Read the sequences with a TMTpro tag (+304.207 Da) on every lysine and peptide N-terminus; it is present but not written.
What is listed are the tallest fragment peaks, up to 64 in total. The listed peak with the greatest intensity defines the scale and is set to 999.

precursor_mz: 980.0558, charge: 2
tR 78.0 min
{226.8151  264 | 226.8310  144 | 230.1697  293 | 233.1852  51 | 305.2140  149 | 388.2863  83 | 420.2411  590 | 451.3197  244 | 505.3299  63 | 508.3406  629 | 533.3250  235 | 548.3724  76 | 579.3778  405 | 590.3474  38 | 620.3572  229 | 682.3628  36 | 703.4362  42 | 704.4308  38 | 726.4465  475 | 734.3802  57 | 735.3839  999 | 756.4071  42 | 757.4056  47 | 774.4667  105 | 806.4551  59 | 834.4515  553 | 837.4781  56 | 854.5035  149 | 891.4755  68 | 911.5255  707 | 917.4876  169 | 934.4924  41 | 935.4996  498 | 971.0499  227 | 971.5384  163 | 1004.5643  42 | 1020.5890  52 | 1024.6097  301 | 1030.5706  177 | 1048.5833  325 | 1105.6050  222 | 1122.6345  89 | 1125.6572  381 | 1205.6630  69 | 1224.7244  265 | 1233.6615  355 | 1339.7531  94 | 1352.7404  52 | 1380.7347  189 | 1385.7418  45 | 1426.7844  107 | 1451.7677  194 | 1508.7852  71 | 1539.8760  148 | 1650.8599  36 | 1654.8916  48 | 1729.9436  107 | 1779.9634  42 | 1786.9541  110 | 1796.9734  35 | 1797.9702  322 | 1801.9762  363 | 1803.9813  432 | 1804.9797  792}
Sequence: DLSDVTLGQFAGK (high, 99%)
Mods: only the fixed ones
Chemical formula: C75[13C]14H145N17[15N]4O27
Calculated mass: 1958.0970 Da
Mass error: +0.0 ppm
Intensity explained: 71%
Neutral mass: 1958.097 Da
Order not fixed by the main ion series: none
Matched peaks:
451.3197,y1
508.3406,y2
579.3778,y3
726.4465,y4
854.5035,y5
911.5255,y6
1024.6097,y7
1125.6572,y8
1224.7244,y9
1339.7531,y10
1426.7844,y11
1539.8760,y12
420.2411,b1
533.3250,b2
620.3572,b3
735.3839,b4
834.4515,b5
935.4996,b6
1048.5833,b7
1105.6050,b8
1233.6615,b9
1380.7347,b10
1451.7677,b11
1508.7852,b12
837.4781,y5-NH3
917.4876,b6-H2O
1030.5706,b7-H2O
505.3299,a2
806.4551,a5
1020.5890,a7
1205.6630,a9
1352.7404,a10
971.0499,prec-H2O 2+
971.5384,prec-NH3 2+
305.2140,whole tag

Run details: Peptides were generated by digestion with trypsin. MS/MS acquired on Orbitrap Fusion Lumos.